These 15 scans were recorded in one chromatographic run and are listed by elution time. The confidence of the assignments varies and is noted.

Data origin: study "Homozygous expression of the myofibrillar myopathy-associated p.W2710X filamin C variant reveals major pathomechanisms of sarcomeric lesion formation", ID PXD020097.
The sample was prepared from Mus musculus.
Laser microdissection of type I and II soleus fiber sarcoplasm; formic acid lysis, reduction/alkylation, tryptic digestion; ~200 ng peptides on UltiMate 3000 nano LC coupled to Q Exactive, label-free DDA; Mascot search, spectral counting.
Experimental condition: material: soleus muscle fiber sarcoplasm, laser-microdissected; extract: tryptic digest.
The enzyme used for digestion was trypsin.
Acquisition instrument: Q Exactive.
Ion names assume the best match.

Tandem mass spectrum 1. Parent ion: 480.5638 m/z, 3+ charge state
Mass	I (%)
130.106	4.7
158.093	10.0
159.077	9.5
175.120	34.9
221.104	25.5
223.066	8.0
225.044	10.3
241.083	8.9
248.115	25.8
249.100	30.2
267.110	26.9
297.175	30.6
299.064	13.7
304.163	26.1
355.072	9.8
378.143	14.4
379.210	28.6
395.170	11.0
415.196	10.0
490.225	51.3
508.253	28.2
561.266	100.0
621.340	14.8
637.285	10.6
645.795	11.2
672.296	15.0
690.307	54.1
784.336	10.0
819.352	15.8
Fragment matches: y1 +R at 175.12; y2 +E at 304.16; y3 +E(+57.02) at 490.23; y4 +A at 561.27; y5 +E at 690.31; y6 +E at 819.35; b3 +IQH at 379.21; b4 +E at 508.25; b5 +L at 621.34; y1-17 at 158.09; y5-18 at 672.30; internal-HE-18 at 249.10; internal-HE at 267.11; internal-QHE at 395.17
Proposed peptide: IQHELEEAE(+57.02)ER (confidence 35%); or LQHELEEAE(+57.02)ER (confidence 35%)
These differ only by I and L, which have the same mass.
Measured neutral mass: 1438.670 Da

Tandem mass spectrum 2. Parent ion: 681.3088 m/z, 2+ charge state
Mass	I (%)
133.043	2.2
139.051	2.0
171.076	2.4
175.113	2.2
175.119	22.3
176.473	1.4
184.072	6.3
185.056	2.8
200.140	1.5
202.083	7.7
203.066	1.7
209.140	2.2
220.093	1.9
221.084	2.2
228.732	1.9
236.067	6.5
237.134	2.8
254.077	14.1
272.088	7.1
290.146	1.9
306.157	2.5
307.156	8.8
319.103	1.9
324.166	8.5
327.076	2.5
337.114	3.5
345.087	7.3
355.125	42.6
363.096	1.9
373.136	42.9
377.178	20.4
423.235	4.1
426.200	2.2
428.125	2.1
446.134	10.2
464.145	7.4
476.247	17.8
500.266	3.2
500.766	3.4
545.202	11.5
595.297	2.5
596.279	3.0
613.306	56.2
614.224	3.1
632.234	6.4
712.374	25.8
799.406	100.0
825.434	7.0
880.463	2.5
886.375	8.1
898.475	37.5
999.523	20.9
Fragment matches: y1 +R at 175.12; y2 +D at 290.15; y3 +S at 377.18; y4 +V at 476.25; y5 +H at 613.31; y6 +V at 712.37; y7 +S at 799.41; y8 +V at 898.48; y9 +T at 999.52; y9^2+ at 500.27; b2 +(+27.99)-SS at 203.07; b3 +C(+57.02) at 363.10; b4 +T at 464.15; b8 at 886.38; y5-18 at 595.30; y5-17 at 596.28; y8-18 at 880.46; b2-18 at 185.06; b3-18 at 345.09; b4-18 at 446.13; b5-18 at 545.20; b6-18 at 632.23; internal-VH-28 at 209.14; internal-VH at 237.13; internal-SVH-18 at 306.16; internal-SVH at 324.17; internal-VSVH at 423.24; imm(C(cam)) at 133.04; y9^2+ isotope at 500.77
Proposed peptide: (+27.99)-SSC(+57.02)TVSVHVSDR (confidence 85%)
Mods: formylation on the N-terminus and carbamidomethylation on C3
Intensity explained: 70%
Bonds covered: 10 of 11
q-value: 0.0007
Measured neutral mass: 1360.603 Da

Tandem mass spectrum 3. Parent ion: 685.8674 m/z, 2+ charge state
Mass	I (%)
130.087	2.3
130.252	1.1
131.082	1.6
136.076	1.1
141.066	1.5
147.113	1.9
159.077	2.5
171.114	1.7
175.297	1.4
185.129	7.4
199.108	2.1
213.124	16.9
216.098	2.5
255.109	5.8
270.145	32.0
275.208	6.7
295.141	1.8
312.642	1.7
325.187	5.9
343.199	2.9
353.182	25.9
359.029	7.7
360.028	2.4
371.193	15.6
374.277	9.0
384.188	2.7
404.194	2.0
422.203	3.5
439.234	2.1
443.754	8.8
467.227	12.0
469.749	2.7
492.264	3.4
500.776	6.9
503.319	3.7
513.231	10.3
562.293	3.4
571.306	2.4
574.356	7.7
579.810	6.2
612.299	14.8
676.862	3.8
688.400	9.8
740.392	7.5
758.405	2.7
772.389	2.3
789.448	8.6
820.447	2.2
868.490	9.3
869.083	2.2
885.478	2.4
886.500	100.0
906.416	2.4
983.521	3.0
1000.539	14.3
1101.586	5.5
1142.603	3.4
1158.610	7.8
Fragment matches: y1 +K at 147.11; y2 +K at 275.21; y3 +V at 374.28; y4 +E at 503.32; y5 +A at 574.36; y6 +N at 688.40; y7 +T at 789.45; y8 +P at 886.50; y8^2+ at 443.75; y9 +N at 1000.54; y9^2+ at 500.78; y10 +T at 1101.59; y11 +G at 1158.61; y11^2+ at 579.81; b2 +(+27.99)-AL at 213.12; b3 +G at 270.15; b4 +T at 371.19; y1-17 at 130.09; y8-18 at 868.49; y9-17 at 983.52; y9-17^2+ at 492.26; b4-18 at 353.18; b5-18 at 467.23; a2 at 185.13; a4 at 343.20; parent-18^2+ at 676.86; internal-GT-28 at 131.08; internal-GT-18 at 141.07; internal-GT at 159.08; internal-LG at 171.11; internal-PT at 199.11; internal-TN at 216.10; internal-PTNA at 384.19; internal-PTNAE at 513.23; internal-PTNAEV at 612.30
Proposed peptide: (+27.99)-ALGTNPTNAEVKK (confidence 90%)
Mods: formylation on the N-terminus
Intensity explained: 84%
Bonds covered: 11 of 12
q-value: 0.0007
Measured neutral mass: 1369.720 Da

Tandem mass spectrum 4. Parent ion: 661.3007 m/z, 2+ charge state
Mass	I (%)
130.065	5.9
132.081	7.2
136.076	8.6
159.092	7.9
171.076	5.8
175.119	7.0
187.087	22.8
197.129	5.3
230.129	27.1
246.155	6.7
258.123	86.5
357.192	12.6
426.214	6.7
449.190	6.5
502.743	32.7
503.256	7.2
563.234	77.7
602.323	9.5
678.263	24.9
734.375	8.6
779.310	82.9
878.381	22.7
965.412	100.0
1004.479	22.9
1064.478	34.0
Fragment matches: y1 +R at 175.12; y3 +C(+57.02)N at 449.19; y4 +N at 563.23; y5 +N(+0.98) at 678.26; y6 +T at 779.31; y7 +V at 878.38; y8 +S at 965.41; y9 +V at 1064.48; b2 +AW at 258.12; b3 +V at 357.19; b4-18 at 426.21; a2 at 230.13; imm(W) at 159.09
Proposed peptide: AWVSVTN(+0.98)NC(+57.02)NR (confidence 95%)
Mods: deamidation on N7 and carbamidomethylation on C9
Intensity explained: 78%
Bonds covered: 8 of 10
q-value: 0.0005
Measured neutral mass: 1320.587 Da

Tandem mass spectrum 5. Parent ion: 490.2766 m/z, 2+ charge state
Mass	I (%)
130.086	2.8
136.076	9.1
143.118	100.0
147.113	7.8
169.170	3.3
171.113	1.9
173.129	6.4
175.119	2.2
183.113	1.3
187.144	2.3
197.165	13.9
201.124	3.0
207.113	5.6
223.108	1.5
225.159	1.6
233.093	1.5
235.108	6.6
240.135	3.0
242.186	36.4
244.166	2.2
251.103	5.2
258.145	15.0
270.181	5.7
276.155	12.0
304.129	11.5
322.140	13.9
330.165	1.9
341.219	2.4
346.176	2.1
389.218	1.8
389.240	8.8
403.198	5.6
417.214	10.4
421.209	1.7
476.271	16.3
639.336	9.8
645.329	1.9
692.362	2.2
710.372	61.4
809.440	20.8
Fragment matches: y1 +K at 147.11; y2 +E at 276.16; y3 +I at 389.24; y4 +S at 476.27; y5 +Y at 639.34; y6 +A at 710.37; y7 +V at 809.44; b1 +(+57.02)-I at 171.11; b2 +V at 270.18; b3 +A at 341.22; y1-17 at 130.09; y2-18 at 258.15; y6-18 at 692.36; a1 at 143.12; a2 at 242.19; internal-SI-28 at 173.13; internal-SI-18 at 183.11; internal-SI at 201.12; internal-AY-28 at 207.11; internal-YS-28 at 223.11; internal-YS-18 at 233.09; internal-AY at 235.11; internal-YS at 251.10; internal-AYS-18 at 304.13; internal-AYS at 322.14; internal-SIE at 330.17; internal-VAYS at 421.21; imm(Y) at 136.08
Proposed peptide: (+57.02)-IVAYSIEK (confidence 85%)
Mods: carbamidomethylation on the N-terminus
Intensity explained: 88%
Bonds covered: 7 of 7
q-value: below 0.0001
Measured neutral mass: 978.539 Da

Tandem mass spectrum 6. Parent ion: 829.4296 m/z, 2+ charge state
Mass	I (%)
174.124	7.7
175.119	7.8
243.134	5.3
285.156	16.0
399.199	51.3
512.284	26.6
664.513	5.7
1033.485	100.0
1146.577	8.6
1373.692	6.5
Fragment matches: y1 +R at 175.12; y8 at 1033.49; y9 +L at 1146.58; y11 +NL at 1373.69; b2 +(+57.02)-VQ at 285.16; b3 +N at 399.20; b4 +L at 512.28
Proposed peptide: (+57.02)-VQNLLPGHEYQFR (confidence 40%)
Measured neutral mass: 1656.845 Da

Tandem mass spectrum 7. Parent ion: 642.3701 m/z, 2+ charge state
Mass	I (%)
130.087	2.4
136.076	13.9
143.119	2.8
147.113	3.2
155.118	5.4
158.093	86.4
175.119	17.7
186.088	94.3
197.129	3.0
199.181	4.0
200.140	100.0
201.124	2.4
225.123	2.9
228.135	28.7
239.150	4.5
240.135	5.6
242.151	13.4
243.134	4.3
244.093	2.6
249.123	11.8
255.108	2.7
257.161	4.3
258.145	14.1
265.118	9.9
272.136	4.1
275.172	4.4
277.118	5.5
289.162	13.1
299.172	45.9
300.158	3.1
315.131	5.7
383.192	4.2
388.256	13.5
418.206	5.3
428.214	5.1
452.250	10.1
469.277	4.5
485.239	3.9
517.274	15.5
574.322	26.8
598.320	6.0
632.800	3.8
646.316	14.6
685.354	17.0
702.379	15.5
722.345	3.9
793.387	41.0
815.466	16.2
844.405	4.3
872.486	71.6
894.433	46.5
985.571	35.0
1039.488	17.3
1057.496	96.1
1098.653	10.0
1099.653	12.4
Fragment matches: y1 +K at 147.11; y2 +Q at 275.17; y3 +I at 388.26; y5 +GE at 574.32; y6 +Q at 702.38; y7 +I at 815.47; y8 +G at 872.49; y9 +L at 985.57; y10 +I at 1098.65; b2 +(+57.02)-GA at 186.09; b3 +I at 299.17; b5 +LG at 469.28; y1-17 at 130.09; y2-18 at 257.16; y2-17 at 258.15; y6-17 at 685.35; a2 at 158.09; internal-EI-18 at 225.12; internal-IQ at 242.15; internal-EI at 243.13; internal-GEI at 300.16; internal-QGE at 315.13; internal-IQGE at 428.21; y10 isotope at 1099.65
Proposed peptide: (+57.02)-GAILGIQGEIQK (confidence 65%)
Measured neutral mass: 1282.726 Da

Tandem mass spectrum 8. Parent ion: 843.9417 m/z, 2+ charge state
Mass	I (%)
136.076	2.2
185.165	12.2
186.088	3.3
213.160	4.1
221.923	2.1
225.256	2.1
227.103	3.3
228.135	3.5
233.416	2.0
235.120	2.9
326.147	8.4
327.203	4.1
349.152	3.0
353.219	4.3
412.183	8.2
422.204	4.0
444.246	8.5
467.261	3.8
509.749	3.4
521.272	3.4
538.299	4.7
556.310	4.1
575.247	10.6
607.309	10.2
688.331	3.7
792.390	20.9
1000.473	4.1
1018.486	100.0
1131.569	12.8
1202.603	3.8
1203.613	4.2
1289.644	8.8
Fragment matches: y4 at 444.25; y5 +Y at 607.31; y7 +GQ at 792.39; y9 +PE at 1018.49; y9^2+ at 509.75; y10 +I at 1131.57; y11 +A at 1202.60; y12 +S at 1289.64; b2 +VL at 213.16; b3 +N at 327.20; b6 +ASA at 556.31; y9-18 at 1000.47; b5-18 at 467.26; b6-18 at 538.30; a2 at 185.17; internal-NA at 186.09; internal-PE at 227.10; internal-LN at 228.14; internal-GQY at 349.15; internal-PEGQ at 412.18; internal-PEGQY at 575.25; internal-PEGQYI at 688.33; imm(Y) at 136.08; y11 isotope at 1203.61
Proposed peptide: VLNASAIPEGQYID(-18.01)SK (confidence 75%); or VLNASAIPEGQYIDS(-18.01)K (confidence 10%)
The doubt is over which residue is modified.
Measured neutral mass: 1685.869 Da

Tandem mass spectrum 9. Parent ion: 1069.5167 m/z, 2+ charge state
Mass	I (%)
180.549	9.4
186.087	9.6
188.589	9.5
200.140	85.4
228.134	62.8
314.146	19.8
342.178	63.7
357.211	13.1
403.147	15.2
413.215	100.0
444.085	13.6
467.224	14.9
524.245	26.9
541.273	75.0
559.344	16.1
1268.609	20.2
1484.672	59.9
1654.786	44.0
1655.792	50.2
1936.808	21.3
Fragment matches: y5 at 559.34; y11 at 1268.61; y13 +SE at 1484.67; y15 +GL at 1654.79; b2 +(+57.02)-AV at 228.13; b3 +N at 342.18; b4 +A at 413.22; b6 +AG at 541.27; y3-18 at 357.21; b5-17 at 467.22; b6-17 at 524.25; a2 at 200.14; internal-NA at 186.09; internal-NAAG at 314.15; internal-DSEA at 403.15; y15 isotope at 1655.79
Proposed peptide: (+57.02)-AVNAAGLSEYSQDSEAIEVK (confidence 30%)
Measured neutral mass: 2137.019 Da

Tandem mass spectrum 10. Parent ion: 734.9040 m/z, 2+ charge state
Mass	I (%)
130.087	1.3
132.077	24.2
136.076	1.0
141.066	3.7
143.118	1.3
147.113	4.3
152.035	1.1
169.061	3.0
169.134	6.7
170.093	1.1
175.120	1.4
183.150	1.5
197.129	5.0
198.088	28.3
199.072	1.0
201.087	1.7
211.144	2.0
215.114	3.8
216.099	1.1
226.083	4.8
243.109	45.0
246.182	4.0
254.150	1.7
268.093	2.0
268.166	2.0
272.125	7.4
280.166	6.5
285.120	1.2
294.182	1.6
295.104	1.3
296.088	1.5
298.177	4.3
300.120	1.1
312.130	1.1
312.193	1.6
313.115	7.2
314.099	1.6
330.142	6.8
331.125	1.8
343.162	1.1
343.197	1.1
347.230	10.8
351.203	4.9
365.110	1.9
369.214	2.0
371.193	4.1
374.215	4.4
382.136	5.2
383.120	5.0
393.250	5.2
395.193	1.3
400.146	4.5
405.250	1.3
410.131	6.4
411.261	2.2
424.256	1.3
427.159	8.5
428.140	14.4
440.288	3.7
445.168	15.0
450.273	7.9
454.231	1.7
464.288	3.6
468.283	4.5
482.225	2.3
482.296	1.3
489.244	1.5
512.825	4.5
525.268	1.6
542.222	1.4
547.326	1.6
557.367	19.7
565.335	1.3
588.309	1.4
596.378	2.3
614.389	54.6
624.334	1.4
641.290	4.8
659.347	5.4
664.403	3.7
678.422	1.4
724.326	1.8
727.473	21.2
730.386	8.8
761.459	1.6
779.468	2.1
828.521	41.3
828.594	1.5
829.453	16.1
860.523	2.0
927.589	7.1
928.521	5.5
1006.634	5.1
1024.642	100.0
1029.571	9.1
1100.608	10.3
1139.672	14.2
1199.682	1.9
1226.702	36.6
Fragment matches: y1 +K at 147.11; y2 +V at 246.18; y3 +T at 347.23; y5 +PL at 557.37; y6 +G at 614.39; y7 +I at 727.47; y8 +T at 828.52; y9 +V at 927.59; y10 +P at 1024.64; y10^2+ at 512.83; y11 +D at 1139.67; y12 +S at 1226.70; b2 +(+57.02)-GQ at 243.11; b3 +S at 330.14; b4 +D at 445.17; b5 +P at 542.22; b6 +V at 641.29; y1-17 at 130.09; y6-18 at 596.38; y10-18 at 1006.63; b2-17 at 226.08; b3-18 at 312.13; b3-17 at 313.12; b4-18 at 427.16; b4-17 at 428.14; b7-18 at 724.33; a2 at 215.11; internal-PV-28 at 169.13; internal-PL-28 at 183.15; internal-PV at 197.13; internal-QS-18 at 198.09; internal-PL at 211.14; internal-QS at 216.10; internal-IGP at 268.17; internal-PVT-18 at 280.17; internal-PLT-18 at 294.18; internal-PVT at 298.18; internal-SDP at 300.12; internal-PLT at 312.19; internal-QSD at 331.13; internal-TIGP at 369.21; internal-PVTI at 411.26; internal-PVTIG at 468.28; internal-PVTIGP at 565.34
Proposed peptide: (+57.02)-GQSDPVTIGPLTVK (confidence 70%)
Measured neutral mass: 1467.793 Da

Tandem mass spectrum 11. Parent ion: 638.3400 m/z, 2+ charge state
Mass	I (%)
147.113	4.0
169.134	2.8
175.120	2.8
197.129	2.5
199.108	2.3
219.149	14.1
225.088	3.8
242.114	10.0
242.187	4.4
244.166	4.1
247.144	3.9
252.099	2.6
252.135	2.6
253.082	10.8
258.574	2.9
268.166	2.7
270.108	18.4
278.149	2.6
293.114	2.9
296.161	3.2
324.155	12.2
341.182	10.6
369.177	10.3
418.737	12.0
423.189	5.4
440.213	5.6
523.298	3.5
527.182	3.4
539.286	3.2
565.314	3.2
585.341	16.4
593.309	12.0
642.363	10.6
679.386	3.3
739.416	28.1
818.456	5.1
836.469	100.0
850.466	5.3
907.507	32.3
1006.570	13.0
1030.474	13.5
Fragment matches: y1 +K at 147.11; y2 +P at 244.17; y5 +PPF at 585.34; y6 +G at 642.36; y7 +P at 739.42; y8 +P at 836.47; y8^2+ at 418.74; y9 +A at 907.51; y10 +V at 1006.57; b2 +(+57.02)-DP at 270.11; b3 +V at 369.18; b4 +A at 440.21; b2-18 at 252.10; a2 at 242.11; a3 at 341.18; internal-PV-28 at 169.13; internal-PV at 197.13; internal-PPG at 252.14; internal-PVA at 268.17; internal-PPGPPF at 593.31
Proposed peptide: (+57.02)-DPVAPPGPPFPK (confidence 45%); or D(+57.02)PVAPPGPPFPK (confidence 20%)
The doubt is over which residue is modified.
Measured neutral mass: 1274.665 Da

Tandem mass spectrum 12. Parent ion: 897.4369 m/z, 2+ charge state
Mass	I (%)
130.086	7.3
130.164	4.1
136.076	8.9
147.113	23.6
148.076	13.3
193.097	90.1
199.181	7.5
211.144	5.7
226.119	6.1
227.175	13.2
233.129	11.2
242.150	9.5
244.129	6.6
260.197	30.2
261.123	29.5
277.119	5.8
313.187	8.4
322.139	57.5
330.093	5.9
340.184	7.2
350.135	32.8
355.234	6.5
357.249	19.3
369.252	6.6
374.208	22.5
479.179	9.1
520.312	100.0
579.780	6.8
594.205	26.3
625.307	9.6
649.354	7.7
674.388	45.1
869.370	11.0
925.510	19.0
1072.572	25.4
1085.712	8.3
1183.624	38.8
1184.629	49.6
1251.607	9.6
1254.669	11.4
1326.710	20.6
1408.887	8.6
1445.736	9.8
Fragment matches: y1 +K at 147.11; y2 +L at 260.20; y4 +PY at 520.31; y5 +E at 649.35; y7 +YL at 925.51; y8 +F at 1072.57; b2 +(+57.02)-YE at 350.14; b3 +E at 479.18; b4 +D at 594.21; b6 +KF at 869.37; y1-17 at 130.09; a1 at 193.10; a2 at 322.14; internal-PY-28 at 233.13; internal-DK at 244.13; internal-PY at 261.12; internal-PYL at 374.21; imm(Y) at 136.08
Proposed peptide: (+57.02)-YEEDKFYLEPYLK (confidence 75%)
Measured neutral mass: 1792.859 Da

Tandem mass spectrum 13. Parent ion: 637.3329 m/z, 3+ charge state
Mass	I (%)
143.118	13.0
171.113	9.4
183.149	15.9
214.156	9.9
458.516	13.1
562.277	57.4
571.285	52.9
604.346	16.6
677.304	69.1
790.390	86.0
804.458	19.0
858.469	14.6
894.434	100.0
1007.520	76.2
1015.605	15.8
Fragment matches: y5 at 562.28; y6 +D at 677.30; y7 +L at 790.39; b4 at 571.29; b7 +PPE at 894.43; b8 +L at 1007.52
Proposed peptide: (+57.02)-DRLEPPELILDANMAR (confidence 25%); or DRLE(+57.02)PPELILDANMAR (confidence 5%)
The doubt is over which residue is modified.
Measured neutral mass: 1908.977 Da

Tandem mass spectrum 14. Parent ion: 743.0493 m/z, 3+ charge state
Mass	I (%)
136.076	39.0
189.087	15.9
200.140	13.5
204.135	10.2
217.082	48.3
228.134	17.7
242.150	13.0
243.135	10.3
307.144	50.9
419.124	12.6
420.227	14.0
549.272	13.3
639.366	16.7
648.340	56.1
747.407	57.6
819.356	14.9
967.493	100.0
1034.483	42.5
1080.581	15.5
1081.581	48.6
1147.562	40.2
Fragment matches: y2 +C(+57.02)K at 307.14; y3 +I at 420.23; y4 +E at 549.27; y5 +V at 648.34; y6 +V at 747.41; y8 +GY at 967.49; y9 +L at 1080.58; b10 at 1034.48; b11 +I at 1147.56; internal-SE-28 at 189.09; internal-SE at 217.08; internal-EI at 243.14; imm(Y) at 136.08
Proposed peptide: SKPIYDGGSEILGYVVEIC(+57.02)K (confidence 90%)
Mods: carbamidomethylation on C19
Intensity explained: 77%
Bonds covered: 8 of 19
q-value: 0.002
Measured neutral mass: 2226.126 Da
Cleavage: one end was not made by the enzyme

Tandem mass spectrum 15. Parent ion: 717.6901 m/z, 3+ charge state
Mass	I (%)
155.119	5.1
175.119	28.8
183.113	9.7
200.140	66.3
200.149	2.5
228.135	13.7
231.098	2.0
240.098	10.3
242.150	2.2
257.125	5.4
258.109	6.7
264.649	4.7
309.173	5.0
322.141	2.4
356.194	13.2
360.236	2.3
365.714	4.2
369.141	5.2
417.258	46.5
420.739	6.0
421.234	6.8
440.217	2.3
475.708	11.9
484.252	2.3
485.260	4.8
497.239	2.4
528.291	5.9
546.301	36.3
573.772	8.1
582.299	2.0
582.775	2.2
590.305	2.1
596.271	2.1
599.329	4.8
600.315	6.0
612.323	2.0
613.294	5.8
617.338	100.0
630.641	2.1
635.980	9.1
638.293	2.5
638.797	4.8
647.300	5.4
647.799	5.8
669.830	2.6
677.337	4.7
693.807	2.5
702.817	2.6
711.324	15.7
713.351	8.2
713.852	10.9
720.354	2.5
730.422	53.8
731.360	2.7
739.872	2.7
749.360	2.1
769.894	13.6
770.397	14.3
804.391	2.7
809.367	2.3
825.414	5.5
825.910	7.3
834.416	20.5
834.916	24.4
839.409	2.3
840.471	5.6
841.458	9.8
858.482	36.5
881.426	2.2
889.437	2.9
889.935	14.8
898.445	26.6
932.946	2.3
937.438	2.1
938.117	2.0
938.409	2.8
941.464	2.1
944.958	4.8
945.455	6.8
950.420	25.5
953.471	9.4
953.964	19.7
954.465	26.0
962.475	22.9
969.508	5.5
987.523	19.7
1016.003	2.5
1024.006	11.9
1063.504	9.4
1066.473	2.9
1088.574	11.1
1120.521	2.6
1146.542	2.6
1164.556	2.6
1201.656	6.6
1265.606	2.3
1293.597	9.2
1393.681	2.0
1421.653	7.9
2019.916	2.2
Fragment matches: y1 +R at 175.12; y3 +GK at 360.24; y4 +G at 417.26; y5 +E at 546.30; y6 +A at 617.34; y6^2+ at 309.17; y7 +I at 730.42; y7^2+ at 365.71; y8 +Q at 858.48; y9 +E at 987.52; y10 +T at 1088.57; y11 +L at 1201.66; y12^2+ +D(+21.98) at 669.83; y13^2+ +S at 713.35; y14^2+ +I at 769.89; y15^2+ +E at 834.42; y16^2+ +Q at 898.45; y17^2+ +Q at 962.48; b2 +NL at 228.14; b3 +Q at 356.19; b4 +Q at 484.25; b5 +E at 613.29; b8 +ISD(+21.98) at 950.42; b9 +L at 1063.50; b10 +T at 1164.56; b11 +E at 1293.60; b12 +Q at 1421.65; y5-18 at 528.29; y5-18^2+ at 264.65; y6-18 at 599.33; y6-17 at 600.32; y8-18 at 840.47; y8-17 at 841.46; y8-18^2+ at 420.74; y8-17^2+ at 421.23; y9-18 at 969.51; y9-18^2+ at 485.26; y15-18^2+ at 825.41; y15-17^2+ at 825.91; y16-18^2+ at 889.44; y16-17^2+ at 889.94; y17-18^2+ at 953.47; y17-17^2+ at 953.96; b5-17 at 596.27; b10-18 at 1146.54; a2 at 200.14; a11 at 1265.61; internal-TE at 231.10; internal-QE-18 at 240.10; internal-LQ at 242.15; internal-QQ at 257.13; internal-QE at 258.11; y13^2+ isotope at 713.85; y14^2+ isotope at 770.40; y15^2+ isotope at 834.92; y17-17^2+ isotope at 954.47
Proposed peptide: NLQQEISDLTEQIAEGGKR plus a sodium ion in place of a proton (+21.982 Da), site not determined (confidence 90%)
Measured neutral mass: 2150.048 Da